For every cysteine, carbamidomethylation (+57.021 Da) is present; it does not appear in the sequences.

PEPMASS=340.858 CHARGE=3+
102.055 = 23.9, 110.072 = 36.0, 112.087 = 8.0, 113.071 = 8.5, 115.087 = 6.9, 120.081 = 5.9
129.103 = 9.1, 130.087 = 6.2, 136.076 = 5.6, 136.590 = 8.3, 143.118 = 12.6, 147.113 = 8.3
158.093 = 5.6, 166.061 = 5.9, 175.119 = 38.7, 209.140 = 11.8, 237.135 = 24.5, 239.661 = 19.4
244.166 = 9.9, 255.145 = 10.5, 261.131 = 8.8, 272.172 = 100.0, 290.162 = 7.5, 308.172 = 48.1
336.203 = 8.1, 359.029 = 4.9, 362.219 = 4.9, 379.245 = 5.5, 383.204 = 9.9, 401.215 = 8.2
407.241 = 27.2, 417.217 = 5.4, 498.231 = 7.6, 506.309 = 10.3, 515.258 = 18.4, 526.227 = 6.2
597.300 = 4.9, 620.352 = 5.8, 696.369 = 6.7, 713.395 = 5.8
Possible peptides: {"AVHVVNEPR": "almost certain"}
PTMs: none
Formula: C44H73N15O13
Bonds covered: 6 of 8
Species: Homo sapiens
Measured neutral mass: 1019.552 Da
Peak labels:
102.055 → Imm-E
110.072 → Imm-H
112.087 → Imm-R-NH3
136.590 → y2 2+
143.118 → a2
158.093 → y1-NH3
175.119 → y1
209.140 → internal-VH-CO
237.135 → internal-VH
255.145 → y2-NH3
272.172 → y2
290.162 → b3-H2O
308.172 → b3
336.203 → internal-VHV
379.245 → a4
383.204 → y3-H2O
401.215 → y3
407.241 → b4
417.217 → y7-NH3 2+
498.231 → y4-NH3
506.309 → b5
515.258 → y4
597.300 → y5-NH3
620.352 → b6
696.369 → y6-NH3
713.395 → y6

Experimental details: Organism of origin: Homo sapiens. Conditions of this sample: material: saliva; clinical group: healthy; fraction: 3. Proteolytic enzyme: trypsin. Fragment ions were generated by HCD.